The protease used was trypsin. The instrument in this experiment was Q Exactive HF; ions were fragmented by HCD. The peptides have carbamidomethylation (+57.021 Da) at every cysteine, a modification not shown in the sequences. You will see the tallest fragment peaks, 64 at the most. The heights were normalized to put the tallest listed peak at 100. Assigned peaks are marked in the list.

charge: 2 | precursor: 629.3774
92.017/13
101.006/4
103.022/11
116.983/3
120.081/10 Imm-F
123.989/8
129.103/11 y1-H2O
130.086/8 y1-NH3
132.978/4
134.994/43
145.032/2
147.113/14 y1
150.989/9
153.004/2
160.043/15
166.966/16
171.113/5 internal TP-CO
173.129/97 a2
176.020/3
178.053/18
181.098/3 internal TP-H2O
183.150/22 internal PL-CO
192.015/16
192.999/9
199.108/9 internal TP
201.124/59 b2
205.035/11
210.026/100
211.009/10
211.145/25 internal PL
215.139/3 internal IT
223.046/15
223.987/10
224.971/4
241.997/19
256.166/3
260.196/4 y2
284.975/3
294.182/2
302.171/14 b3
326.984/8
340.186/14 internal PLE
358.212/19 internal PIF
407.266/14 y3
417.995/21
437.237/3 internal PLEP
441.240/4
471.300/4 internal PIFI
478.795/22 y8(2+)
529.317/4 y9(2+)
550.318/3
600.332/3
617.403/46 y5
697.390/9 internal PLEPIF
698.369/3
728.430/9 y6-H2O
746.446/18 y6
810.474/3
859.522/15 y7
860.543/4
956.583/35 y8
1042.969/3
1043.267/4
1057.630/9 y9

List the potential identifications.
SITPLEPIFIK
Confidence: 99%
Also possible: none close

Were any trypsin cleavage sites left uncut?
No missed sites.

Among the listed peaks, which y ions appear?
y1, y2, y3, y5, y6, y7, y8 and y9.

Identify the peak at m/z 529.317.
The peak at m/z 529.317 comes from y9(2+), that is, the last 9 residues (TPLEPIFIK), charge 2+.

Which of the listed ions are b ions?
b2 and b3.